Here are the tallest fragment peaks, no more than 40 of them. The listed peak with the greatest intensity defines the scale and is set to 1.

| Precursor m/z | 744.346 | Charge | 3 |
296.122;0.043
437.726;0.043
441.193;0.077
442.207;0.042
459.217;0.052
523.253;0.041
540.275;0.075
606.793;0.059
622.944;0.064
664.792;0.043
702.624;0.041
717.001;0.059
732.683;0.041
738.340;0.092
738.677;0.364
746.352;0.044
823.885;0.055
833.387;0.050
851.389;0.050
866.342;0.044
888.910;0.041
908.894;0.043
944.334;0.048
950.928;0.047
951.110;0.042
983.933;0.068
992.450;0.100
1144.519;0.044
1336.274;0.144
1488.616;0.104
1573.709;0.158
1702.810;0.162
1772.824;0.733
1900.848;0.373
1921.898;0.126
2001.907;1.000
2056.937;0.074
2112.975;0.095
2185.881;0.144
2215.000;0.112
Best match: TQTQAGATQTVEQDSSHQTGR [outside chance, 35%]
Measured neutral mass: 2230.016 Da
Peak labels: b4 at 459.217, parent-H2O+++ at 738.340, parent-NH3+++ at 738.677, y16++ at 851.389, y18++ at 950.928, y19-H2O++ at 992.450, y10 at 1144.519, y14 at 1573.709, y17 at 1772.824, y18 at 1900.848, y19 at 2001.907, b20 at 2056.937, y20-NH3 at 2112.975

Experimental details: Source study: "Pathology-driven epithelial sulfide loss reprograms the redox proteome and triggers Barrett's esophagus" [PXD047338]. The biological source of the sample is Homo sapiens. The study examines protein persulfidation and total proteome changes in esophageal epithelium across healthy squamous, reflux-exposed (GERD) and metaplastic (Barrett's esophagus) tissue from patients. Experimental models altering hydrogen sulfide levels are also used. Enzyme: trypsin. Source instrument: timsTOF Pro 2.